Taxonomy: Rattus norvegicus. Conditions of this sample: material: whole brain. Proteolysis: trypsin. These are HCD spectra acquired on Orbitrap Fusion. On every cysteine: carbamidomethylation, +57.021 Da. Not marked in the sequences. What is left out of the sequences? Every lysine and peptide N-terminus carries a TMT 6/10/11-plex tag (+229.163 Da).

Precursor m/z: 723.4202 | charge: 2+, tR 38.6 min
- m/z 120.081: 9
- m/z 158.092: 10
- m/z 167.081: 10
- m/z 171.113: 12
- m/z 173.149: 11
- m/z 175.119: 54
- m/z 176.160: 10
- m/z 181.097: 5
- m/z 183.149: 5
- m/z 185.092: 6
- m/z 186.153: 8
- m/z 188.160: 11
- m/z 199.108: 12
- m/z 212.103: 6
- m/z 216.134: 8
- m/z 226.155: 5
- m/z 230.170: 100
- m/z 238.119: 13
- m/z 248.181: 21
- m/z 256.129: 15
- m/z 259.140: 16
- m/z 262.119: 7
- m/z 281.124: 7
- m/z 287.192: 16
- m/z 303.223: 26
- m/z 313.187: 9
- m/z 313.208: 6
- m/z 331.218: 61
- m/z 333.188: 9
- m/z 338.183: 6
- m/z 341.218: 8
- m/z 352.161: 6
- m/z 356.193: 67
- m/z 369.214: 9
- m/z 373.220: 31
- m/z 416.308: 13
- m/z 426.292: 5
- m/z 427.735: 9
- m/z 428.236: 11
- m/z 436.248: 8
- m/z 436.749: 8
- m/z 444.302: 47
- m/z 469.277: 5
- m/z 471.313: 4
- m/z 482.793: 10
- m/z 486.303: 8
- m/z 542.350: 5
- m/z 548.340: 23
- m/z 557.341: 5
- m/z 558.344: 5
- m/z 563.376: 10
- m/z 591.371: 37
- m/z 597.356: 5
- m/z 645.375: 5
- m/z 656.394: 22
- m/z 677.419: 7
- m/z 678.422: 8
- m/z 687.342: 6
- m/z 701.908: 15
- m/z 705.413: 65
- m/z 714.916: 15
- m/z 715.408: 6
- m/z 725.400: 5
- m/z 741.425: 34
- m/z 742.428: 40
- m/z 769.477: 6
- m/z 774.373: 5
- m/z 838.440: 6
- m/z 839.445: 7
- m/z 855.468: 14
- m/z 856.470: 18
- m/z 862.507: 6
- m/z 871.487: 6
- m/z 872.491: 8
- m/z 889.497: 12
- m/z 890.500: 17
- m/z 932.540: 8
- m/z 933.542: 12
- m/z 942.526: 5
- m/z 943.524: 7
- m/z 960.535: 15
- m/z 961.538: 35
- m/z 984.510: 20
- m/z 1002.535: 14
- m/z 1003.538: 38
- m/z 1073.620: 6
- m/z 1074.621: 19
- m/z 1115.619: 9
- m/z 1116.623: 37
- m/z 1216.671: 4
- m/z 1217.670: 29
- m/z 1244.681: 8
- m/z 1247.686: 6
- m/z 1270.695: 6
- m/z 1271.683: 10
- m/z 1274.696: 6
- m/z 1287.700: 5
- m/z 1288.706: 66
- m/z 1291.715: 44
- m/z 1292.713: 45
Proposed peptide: TLFNPSALPTR (very high, 99%)
PTMs: only the fixed ones; Formula: C63[13C]4H109N16[15N]O18; Calculated monoisotopic mass: 1444.8241 Da; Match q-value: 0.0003; Observed mass: 1444.826 Da; Stretches of unproven order: P5-S6, P9-T10
Fragment ions: 120.081 is immonium F; 158.092 is y1-NH3+; 175.119 is y1+; 230.170 is whole tag; 238.119 is PSA-H2O internal; 256.129 is PSA internal; 259.140 is y2-NH3+; 303.223 is a1+; 331.218 is b1+; 356.193 is y3-NH3+; 369.214 is PSAL internal; 373.220 is y3+; 416.308 is a2+; 426.292 is b2-H2O+; 428.236 is y8++; 444.302 is b2+; 469.277 is y4-NH3+; 486.303 is y4+; 557.341 is y5+; 563.376 is a3+; 591.371 is b3+; 677.419 is a4+; 705.413 is b4+; 741.425 is y7+; 838.440 is y8-NH3+; 855.468 is y8+; 871.487 is b6-H2O+; 889.497 is b6+; 932.540 is a7+; 942.526 is b7-H2O+; 960.535 is b7+; 1002.535 is y9+; 1073.620 is b8+; 1115.619 is y10+